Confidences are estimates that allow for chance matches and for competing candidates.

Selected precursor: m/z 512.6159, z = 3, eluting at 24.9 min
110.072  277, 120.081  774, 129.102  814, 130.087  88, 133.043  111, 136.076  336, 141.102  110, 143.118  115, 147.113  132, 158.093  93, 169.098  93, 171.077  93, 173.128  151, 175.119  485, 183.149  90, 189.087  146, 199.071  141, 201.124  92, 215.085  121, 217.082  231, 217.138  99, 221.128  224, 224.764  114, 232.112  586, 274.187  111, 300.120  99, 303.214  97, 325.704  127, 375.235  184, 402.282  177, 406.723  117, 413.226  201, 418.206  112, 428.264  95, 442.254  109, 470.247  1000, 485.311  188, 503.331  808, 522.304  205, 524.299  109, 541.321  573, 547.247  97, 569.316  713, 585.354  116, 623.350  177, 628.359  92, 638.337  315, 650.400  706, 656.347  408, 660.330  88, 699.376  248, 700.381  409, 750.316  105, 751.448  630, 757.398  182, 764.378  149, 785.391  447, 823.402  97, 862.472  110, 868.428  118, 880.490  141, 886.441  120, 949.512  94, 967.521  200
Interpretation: RQGAGVSETFTVRK, 99%
Chemical formula: C65H110N22O21
Theoretical neutral mass: 1534.8216 Da
Precursor error: +2.8 ppm
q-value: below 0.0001
Species: Streptomyces peucetius
Precursor neutral mass: 1534.826 Da
Stretches of unproven order: R1-A4
Peak labels:
470.247 b5
129.102 y1-H2O
503.331 y4
120.081 immonium F
569.316 b6
650.400 y5
751.448 y6
541.321 a6
785.391 b8
656.347 b7
638.337 b7-H2O
217.082 int(SE)
413.226 b4
967.521 y8
757.398 a8
402.282 y3
173.128 int(TV-CO)
189.087 int(SE-CO)
880.490 y7
199.071 int(SE-H2O)
147.113 y1
325.704 y5++
886.441 b9
868.428 b9-H2O
862.472 y7-H2O
442.254 a5
303.214 y2
949.512 y8-H2O
201.124 int(TV)
130.087 y1-NH3

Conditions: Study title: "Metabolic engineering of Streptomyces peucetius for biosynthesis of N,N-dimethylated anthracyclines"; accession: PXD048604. Organism: Streptomyces peucetius subsp. caesius. The proteins underwent trypsin digestion. MS instrument: Q Exactive HF | fragmentation: HCD.